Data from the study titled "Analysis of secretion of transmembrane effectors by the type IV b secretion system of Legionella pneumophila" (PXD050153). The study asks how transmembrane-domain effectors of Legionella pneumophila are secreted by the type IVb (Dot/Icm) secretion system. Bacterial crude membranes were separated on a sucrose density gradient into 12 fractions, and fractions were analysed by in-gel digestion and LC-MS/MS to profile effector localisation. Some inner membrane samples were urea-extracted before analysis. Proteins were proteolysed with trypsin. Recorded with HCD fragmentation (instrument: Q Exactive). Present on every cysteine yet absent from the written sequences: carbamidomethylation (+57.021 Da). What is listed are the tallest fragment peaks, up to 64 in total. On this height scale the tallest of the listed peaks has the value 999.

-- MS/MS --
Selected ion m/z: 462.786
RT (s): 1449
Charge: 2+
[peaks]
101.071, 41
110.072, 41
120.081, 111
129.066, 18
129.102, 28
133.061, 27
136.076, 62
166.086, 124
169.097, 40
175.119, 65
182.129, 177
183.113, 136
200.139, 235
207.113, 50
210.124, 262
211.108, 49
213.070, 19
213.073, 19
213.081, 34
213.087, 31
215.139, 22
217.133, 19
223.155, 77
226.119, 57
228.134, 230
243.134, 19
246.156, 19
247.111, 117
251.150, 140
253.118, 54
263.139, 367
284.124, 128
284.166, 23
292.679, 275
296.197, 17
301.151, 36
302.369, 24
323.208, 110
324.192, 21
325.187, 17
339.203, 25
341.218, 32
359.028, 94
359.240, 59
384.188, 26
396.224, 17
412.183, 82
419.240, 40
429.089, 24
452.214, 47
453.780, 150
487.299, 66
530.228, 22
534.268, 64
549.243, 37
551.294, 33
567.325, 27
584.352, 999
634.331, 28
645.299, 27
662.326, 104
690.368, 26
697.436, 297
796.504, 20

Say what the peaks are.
{"y1": 175.119, "y2": 246.156, "y3": 359.240, "y4": 487.299, "y5": 584.352, "y5^2": 292.679, "y6": 697.436, "y7": 796.504, "b2": 228.134, "b3": 341.218, "y5-NH3": 567.325, "y5-NH3^2": 284.166, "b2-H2O": 210.124, "b2-NH3": 211.108, "b3-H2O": 323.208, "b3-NH3": 324.192, "a1": 101.071, "a2": 200.139, "p-H2O^2": 453.780, "internal-PQ": 226.119, "internal-IPQ": 339.203}

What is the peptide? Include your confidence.
1. QVIPQLAR (99%)

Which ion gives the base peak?
The peak at m/z 584.352 belongs to y5, i.e. the last 5 residues (PQLAR), charge 1+.